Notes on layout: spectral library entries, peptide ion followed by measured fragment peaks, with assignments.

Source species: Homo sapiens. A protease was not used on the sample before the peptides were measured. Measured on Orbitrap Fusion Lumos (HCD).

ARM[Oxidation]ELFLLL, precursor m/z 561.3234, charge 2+
120.081	12	immonium F
129.102	1	?
132.102	10	y1
133.086	2	?
157.133	1	?
178.218	2	?
199.180	5	?
219.134	2	?
227.175	5	y2-H2O
229.154	1	?
233.165	5	int(LF-CO)
245.172	1	?
245.186	22	y2
261.160	5	int(LF)
295.160	2	?
309.158	4	b5^2
347.152	1	?
350.693	1	?
351.702	2	?
365.700	1	?
368.694	7	?
382.691	6	b6^2
407.236	2	?
408.244	2	?
416.723	2	?
425.236	11	?
439.233	6	b7^2
481.779	2	?
482.281	2	?
485.287	2	?
504.222	4	b4
553.308	1	b5-CH4SO
589.313	2	a5
617.308	13	b5
685.372	1	?
693.340	2	?
700.379	5	b6-CH4SO
702.397	1	?
730.391	8	?
736.381	4	a6
746.363	1	b6-H2O
764.376	55	b6
764.457	2	?
785.465	8	?
806.424	2	?
813.462	23	b7-CH4SO
832.441	1	?
843.474	3	?
849.465	17	a7
877.459	100	b7
896.593	1	?
898.552	2	?
926.547	7	b8-CH4SO
962.549	4	a8
990.546	14	b8
Confidence: very high, 99%

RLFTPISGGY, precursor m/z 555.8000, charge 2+
115.087	6	?
120.081	22	immonium F
129.066	5	?
129.102	40	?
132.102	7	?
136.076	59	immonium Y
143.081	8	?
147.113	10	?
165.055	36	?
166.086	7	?
178.213	6	?
182.081	100	y1
183.149	7	?
185.164	9	?
187.108	4	?
193.097	10	?
197.129	4	?
200.140	5	?
201.123	5	?
202.082	8	int(SGG)
212.102	8	?
226.118	5	?
229.118	6	?
230.113	8	?
233.132	5	?
239.102	29	y2
242.150	4	?
290.117	12	?
294.181	12	?
295.111	6	?
295.165	18	?
296.125	8	y3
334.703	5	?
335.203	9	?
336.257	4	?
343.197	5	?
343.233	5	?
383.158	9	y4
393.252	8	?
395.152	4	?
399.233	10	b7-H2O^2
410.174	4	?
415.658	4	?
424.173	6	?
451.694	9	?
452.760	14	?
456.271	8	?
459.711	5	?
460.208	19	?
472.277	5	?
482.706	9	?
484.760	8	?
500.298	6	b4-H2O
505.231	11	?
518.309	23	b4
520.280	5	?
523.801	8	?
538.304	5	?
538.397	7	?
547.262	5	?
585.360	12	?
586.366	14	?
593.293	6	y6
593.365	7	?
620.377	5	?
668.402	8	?
669.405	14	?
681.421	4	?
685.424	8	?
686.415	7	?
687.423	8	?
700.451	24	a6
703.436	4	?
704.440	6	?
708.392	22	?
728.445	43	b6
780.438	4	?
787.477	9	a7
794.505	5	?
796.455	6	?
797.458	22	b7-H2O
798.448	9	b7-NH3
814.466	25	?
815.472	91	b7
821.477	35	?
872.497	23	b8
882.466	20	?
884.398	5	?
897.445	7	?
900.558	7	?
901.532	5	?
904.513	7	?
910.535	8	?
911.532	10	?
927.548	6	?
928.555	36	?
929.522	34	b9
968.513	11	?
981.538	10	?
982.542	10	?
Confidence: very high, 99%